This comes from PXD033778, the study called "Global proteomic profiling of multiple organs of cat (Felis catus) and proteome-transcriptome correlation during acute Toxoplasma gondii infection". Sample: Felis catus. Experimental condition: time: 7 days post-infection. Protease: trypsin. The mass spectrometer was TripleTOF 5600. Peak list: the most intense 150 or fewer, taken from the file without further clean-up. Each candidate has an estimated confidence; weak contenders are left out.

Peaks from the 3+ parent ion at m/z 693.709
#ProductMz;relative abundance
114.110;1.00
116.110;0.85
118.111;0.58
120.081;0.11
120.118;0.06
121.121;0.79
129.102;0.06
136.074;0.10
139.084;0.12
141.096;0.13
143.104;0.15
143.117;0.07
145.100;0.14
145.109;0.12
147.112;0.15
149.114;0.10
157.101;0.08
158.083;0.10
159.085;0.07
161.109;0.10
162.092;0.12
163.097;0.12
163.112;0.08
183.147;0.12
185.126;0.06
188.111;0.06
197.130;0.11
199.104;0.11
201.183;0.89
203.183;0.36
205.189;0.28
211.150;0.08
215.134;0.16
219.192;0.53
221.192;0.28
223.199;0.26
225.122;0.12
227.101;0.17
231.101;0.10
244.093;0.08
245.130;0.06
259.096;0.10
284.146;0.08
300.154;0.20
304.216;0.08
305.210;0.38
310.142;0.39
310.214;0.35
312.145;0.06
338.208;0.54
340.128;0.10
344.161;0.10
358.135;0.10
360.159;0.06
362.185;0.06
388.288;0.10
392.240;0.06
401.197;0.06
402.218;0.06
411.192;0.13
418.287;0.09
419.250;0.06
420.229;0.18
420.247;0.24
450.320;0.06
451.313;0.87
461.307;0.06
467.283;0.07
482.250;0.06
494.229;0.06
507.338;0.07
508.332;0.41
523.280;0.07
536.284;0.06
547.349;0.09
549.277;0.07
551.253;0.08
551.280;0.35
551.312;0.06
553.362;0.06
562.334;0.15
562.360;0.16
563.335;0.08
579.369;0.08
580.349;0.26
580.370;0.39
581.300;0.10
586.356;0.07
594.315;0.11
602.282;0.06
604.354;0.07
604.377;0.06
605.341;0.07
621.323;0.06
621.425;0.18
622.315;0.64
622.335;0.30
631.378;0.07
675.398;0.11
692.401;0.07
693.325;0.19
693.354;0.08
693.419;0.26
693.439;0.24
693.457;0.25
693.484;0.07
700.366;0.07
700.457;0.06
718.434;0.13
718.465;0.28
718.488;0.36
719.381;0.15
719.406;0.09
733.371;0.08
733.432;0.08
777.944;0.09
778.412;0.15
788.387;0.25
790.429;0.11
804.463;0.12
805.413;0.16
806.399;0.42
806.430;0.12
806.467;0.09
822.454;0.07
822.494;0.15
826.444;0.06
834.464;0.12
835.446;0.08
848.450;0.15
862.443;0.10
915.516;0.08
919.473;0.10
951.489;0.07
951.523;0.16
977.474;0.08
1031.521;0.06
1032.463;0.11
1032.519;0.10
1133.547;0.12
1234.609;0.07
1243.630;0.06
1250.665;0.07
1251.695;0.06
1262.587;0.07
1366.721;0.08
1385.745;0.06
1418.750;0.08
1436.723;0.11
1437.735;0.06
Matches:
1. (+304.21)-DMAPSPETEVPLGK(+304.21) | almost certain
Modified residues: an iTRAQ 8-plex tag on the N-terminus and an iTRAQ 8-plex tag on K14
Intensity explained: 34%
Bond coverage: 11 of 13
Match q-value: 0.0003
From protein: Microtubule-associated protein (MAP4, A0ABI8AQJ9)
Position in protein: 468-481
Observed mass: 2078.105 Da
Peak identities:
ion	m/z
y1	451.313
y2	508.332
y3	621.425
y4	718.465
b1	420.247
b2	551.280
b3	622.315
b4	719.381
b5	806.399
b8	1133.547
b9	1262.587
b5-H2O	788.387
a1	392.240
a2	523.280
a3	594.315
int. VPL	310.214
intact tag	305.210
reporter ion	114.110
reporter ion	116.110
reporter ion	118.111
reporter ion	120.118
reporter ion	121.121